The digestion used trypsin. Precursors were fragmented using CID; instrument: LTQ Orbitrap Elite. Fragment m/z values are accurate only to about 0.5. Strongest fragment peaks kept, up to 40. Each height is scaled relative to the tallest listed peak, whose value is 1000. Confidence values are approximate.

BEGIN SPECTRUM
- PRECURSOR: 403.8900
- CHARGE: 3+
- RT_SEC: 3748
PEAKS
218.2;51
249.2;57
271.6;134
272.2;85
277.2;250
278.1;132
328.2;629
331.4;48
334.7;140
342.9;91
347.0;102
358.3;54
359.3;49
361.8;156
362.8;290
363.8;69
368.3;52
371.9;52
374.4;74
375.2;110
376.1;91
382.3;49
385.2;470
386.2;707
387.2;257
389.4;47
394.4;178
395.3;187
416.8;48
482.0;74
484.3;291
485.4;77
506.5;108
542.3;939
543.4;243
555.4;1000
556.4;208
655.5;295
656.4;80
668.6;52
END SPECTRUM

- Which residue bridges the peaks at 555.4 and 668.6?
  Here the gap is 113.2, a match for leucine or isoleucine (L/I) with its residue mass of 113.1.

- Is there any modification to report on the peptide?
  Yes. What should be reported: oxidation on M9.

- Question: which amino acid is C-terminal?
  That is lysine (K).

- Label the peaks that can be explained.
  555.4 = b(6) | 542.3 = y(4) | 328.2 = y(5)^2 | 655.5 = y(5) | 484.3 = b(5) | 543.4 = y(4) 13C | 556.4 = b(6) 13C | 395.3 = y(3) | 334.7 = b(7)^2 | 506.5 = y(9)^2 | 656.4 = y(5) 13C | 485.4 = b(5) 13C | 482.0 = b(9)^2 | 668.6 = b(7)

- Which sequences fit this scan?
  VVGDLAIFM[Oxidation]TK
Estimated probability: 99%

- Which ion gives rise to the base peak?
  The ion at m/z 555.4 is b(6), corresponding to the first 6 residues (VVGDLA), charge 1+.

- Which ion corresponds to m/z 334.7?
  The ion b(7)^2 gives the peak at m/z 334.7; it corresponds to the first 7 residues (VVGDLAI), charge 2+.